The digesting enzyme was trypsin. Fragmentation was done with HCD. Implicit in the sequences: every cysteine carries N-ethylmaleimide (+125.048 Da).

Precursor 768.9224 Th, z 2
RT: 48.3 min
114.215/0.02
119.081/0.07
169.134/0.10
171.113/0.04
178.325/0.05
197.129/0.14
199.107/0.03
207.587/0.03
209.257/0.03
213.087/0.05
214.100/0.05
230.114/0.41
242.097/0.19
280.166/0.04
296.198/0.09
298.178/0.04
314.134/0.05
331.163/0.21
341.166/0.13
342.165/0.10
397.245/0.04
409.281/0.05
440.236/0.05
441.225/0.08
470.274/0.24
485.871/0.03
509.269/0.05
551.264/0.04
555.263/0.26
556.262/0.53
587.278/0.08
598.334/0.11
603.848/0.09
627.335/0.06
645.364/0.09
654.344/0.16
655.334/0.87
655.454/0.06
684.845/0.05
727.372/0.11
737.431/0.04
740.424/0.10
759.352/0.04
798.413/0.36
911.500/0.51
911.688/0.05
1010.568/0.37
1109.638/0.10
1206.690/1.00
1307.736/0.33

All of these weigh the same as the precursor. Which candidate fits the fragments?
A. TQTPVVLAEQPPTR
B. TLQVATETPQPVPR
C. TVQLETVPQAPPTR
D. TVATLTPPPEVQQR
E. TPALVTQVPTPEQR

Answer A: TQTPVVLAEQPPTR.

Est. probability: 0.99
Peaks accounted for:
| m/z | ion |
|---|---|
| 169.134 | internal PV-CO |
| 171.113 | internal TP-CO |
| 197.129 | internal PV |
| 199.107 | internal TP |
| 213.087 | b2-NH3 |
| 230.114 | b2 |
| 280.166 | internal TPV-H2O |
| 296.198 | internal PVV |
| 298.178 | internal TPV |
| 314.134 | b3-NH3 |
| 331.163 | b3 |
| 397.245 | internal TPVV |
| 409.281 | internal PVVL |
| 470.274 | y4 |
| 509.269 | b5-H2O |
| 598.334 | y5 |
| 603.848 | y11++ |
| 645.364 | y12-H2O++ |
| 727.372 | y6 |
| 798.413 | y7 |
| 911.500 | y8 |
| 1010.568 | y9 |
| 1109.638 | y10 |
| 1206.690 | y11 |
| 1307.736 | y12 |